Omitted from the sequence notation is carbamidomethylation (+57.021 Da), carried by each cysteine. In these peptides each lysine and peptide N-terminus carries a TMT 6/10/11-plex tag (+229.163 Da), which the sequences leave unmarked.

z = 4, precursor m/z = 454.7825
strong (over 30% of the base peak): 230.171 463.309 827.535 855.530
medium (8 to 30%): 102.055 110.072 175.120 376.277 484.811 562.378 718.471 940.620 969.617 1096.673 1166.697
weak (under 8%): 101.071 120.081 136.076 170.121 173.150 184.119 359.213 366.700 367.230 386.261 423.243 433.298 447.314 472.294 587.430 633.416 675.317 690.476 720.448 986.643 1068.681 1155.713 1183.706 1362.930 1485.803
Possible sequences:
  KMHIQSAVSK | 99%
Mods: only the fixed ones
Calculated mass: 1815.1009 Da
Mass error: -0.0 ppm
Bonds covered: 9 of 9
Species: Homo sapiens
Neutral mass: 1815.101 Da
Residues the ladder does not order: none
Assigned peaks: 376.277 is y1, 463.309 is y2, 562.378 is y3, 633.416 is y4, 720.448 is y5, 587.430 is b1, 718.471 is b2, 855.530 is b3, 484.811 is b4^2+, 1096.673 is b5, 1183.706 is b6, 472.294 is y7-H2O^2+, 690.476 is a2, 827.535 is a3, 1068.681 is a5, 1155.713 is a6, 101.071 is immonium Q, 110.072 is immonium H, 230.171 is cleaved tag

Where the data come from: Sample: Homo sapiens. Conditions of this sample: strain: iPSC line with NKX2-1 GFP and SFTPC tdTomato reporters; material: iPSC-derived alveolar epithelial type 2 cells; genotype: doxycycline-inducible KRAS G12D in AAVS1; extract: whole proteome; tmt mix: doxycycline vs vehicle. Digest: trypsin. Measured on Q Exactive HF-X. The peak lists were processed by MaxQuant, which moves fragments of known charge to their 1+ m/z.